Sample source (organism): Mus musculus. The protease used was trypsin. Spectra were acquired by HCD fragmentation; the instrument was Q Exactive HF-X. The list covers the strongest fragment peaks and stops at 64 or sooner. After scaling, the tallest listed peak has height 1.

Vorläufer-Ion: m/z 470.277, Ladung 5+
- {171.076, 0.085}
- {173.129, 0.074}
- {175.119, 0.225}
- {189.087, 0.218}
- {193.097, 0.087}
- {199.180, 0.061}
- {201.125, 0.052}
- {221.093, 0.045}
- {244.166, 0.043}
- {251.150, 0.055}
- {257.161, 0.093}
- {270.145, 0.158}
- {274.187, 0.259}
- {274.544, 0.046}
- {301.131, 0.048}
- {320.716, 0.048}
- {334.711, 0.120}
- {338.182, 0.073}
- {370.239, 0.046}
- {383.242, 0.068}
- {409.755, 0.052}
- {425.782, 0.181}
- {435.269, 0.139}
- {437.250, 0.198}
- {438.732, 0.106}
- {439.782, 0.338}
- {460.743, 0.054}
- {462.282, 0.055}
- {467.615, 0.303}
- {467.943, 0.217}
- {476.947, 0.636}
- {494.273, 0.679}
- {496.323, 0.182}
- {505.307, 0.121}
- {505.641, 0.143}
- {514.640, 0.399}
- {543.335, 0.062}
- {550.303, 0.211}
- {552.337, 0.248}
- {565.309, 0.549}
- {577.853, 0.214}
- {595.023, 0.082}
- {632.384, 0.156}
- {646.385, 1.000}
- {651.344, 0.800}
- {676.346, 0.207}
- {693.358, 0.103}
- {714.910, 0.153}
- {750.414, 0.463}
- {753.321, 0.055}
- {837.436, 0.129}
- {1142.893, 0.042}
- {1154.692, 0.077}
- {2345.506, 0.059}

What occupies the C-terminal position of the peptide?
Arginine, symbol R.

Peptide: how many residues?
Peptide length = 19 residues.

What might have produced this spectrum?
RRELLPLIYHHLLQAGYVR
Confidence in the match: confident

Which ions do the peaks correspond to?
175.12 y1 | 274.19 y2 | 437.25 y3 | 494.27 y4 | 565.31 y5 | 693.36 y6 | 334.71 b5²⁺ | 383.24 b6²⁺ | 439.78 b7²⁺ | 496.32 b8²⁺ | 1154.69 b9 | 577.85 b9²⁺ | 646.39 b10²⁺ | 714.91 b11²⁺ | 476.95 b11³⁺ | 514.64 b12³⁺ | 552.34 b13³⁺ | 595.02 b14³⁺ | 257.16 y2-NH3 | 676.35 y6-NH3 | 193.10 internal GY-CO | 221.09 internal GY | 251.15 internal HL | 301.13 internal YH

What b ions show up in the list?
b5, b6, b7, b8, b9, b10, b11, b12, b13 and b14.

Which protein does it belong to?
Treacle protein (Tcof1, O08784), residues 7 to 25.

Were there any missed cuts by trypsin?
2, after R1 and R2.